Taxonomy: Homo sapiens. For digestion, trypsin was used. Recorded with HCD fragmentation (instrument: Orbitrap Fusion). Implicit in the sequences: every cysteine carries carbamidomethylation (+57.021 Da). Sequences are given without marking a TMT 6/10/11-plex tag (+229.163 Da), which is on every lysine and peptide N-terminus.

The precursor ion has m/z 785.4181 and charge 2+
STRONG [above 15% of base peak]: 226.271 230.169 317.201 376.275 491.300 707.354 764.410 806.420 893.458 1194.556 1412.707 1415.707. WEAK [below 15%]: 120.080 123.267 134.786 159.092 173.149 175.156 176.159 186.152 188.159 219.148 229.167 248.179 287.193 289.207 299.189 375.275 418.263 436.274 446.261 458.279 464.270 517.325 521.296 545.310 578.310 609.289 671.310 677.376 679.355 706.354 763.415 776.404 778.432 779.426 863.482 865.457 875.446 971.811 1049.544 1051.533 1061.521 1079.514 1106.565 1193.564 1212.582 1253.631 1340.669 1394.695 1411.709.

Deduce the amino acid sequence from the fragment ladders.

Neutral mass 1568.822 Da (precursor m/z 785.4181, 2+).

y series read C-terminus first; origin at water plus a proton (19.018):
y1 376.275: +357.257 = K(+229.16)
y2 491.300: +115.025 = D
y3 677.376: +186.076 = W
y4 764.410: +87.034 = S
y5 863.482: +99.072 = V
y 1049.544: +186.062 = a gap that fits W, or A + D, or E + G (order open)
y 1106.565: +57.021 = G
y 1253.631: +147.066 = F
Step from the last y ion to MH+: 316.20 = S with the terminal +229.16

b series, reading in from the N-terminus, initial value a proton (1.007):
b1 317.201: +316.194 = S with the terminal +229.16
b2 464.270: +147.069 = F
b3 521.296: +57.026 = G
b4 578.310: +57.014 = G
b5 707.354: +129.044 = E
b6 806.420: +99.066 = V
b7 893.458: +87.038 = S
b9 1194.556: +301.098 = a gap that fits D + W (order open)
The whole peptide (MH+ - H2O) lies 357.26 above the last b ion, matching K(+229.16)

The peptide in the match is SFGGEVSWDK, at 1568.824 Da by calculation.

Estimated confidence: almost certain, 99%
Labelled peaks: 120.080 [immonium F], 159.092 [immonium W], 230.169 [tag ion], 289.207 [a1+], 317.201 [b1+], 376.275 [y1+], 436.274 [a2+], 446.261 [b2-H2O+], 464.270 [b2+], 491.300 [y2+], 521.296 [b3+], 578.310 [b4+], 677.376 [y3+], 679.355 [a5+], 707.354 [b5+], 764.410 [y4+], 776.404 [precursor-H2O++], 778.432 [a6+], 806.420 [b6+], 863.482 [y5+], 865.457 [a7+], 875.446 [b7-H2O+], 893.458 [b7+], 1049.544 [y7+], 1061.521 [b8-H2O+], 1106.565 [y8+], 1194.556 [b9+], 1253.631 [y9+]